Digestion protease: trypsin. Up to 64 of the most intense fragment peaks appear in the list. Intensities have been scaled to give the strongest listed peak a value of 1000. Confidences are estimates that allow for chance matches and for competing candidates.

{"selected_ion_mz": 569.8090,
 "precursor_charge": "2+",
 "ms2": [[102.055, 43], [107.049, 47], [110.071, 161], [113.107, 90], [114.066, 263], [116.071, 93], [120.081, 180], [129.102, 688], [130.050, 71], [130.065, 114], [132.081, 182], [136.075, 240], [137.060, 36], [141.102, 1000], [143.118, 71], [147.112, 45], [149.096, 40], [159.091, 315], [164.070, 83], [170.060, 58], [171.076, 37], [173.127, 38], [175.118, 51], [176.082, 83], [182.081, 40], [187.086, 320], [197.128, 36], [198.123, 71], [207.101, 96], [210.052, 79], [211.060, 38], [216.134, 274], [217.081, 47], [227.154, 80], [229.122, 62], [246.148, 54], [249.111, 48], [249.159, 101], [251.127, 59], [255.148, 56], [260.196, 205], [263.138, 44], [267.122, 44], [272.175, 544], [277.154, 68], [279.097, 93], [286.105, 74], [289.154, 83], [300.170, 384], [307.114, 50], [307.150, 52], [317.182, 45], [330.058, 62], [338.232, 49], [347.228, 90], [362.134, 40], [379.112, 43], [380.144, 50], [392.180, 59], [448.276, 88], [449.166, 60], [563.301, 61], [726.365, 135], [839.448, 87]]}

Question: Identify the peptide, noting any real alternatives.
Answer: LWIYDTSKL
Confidence in the match: 99%

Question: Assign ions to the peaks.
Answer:
* 136.075 = Y immonium
* 159.091 = W immonium
* 260.196 = y2
* 272.175 = a2
* 300.170 = b2
* 317.182 = internal TSK
* 347.228 = y3
* 362.134 = internal YDT-H2O
* 380.144 = internal YDT
* 392.180 = internal IYD
* 448.276 = y4
* 563.301 = y5
* 726.365 = y6
* 839.448 = y7

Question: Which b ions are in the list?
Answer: b2.

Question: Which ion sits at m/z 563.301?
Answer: That peak, m/z 563.301, is y5: the last 5 residues (DTSKL), charge 1+.

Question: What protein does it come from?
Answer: Ig-like domain-containing protein (ENSRNOG00000068347, A0A0G2K722), residues 65 to 73; the same sequence is also encoded elsewhere (other genes: 3).

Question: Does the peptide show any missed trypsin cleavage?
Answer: The number of missed sites is 1: after K8.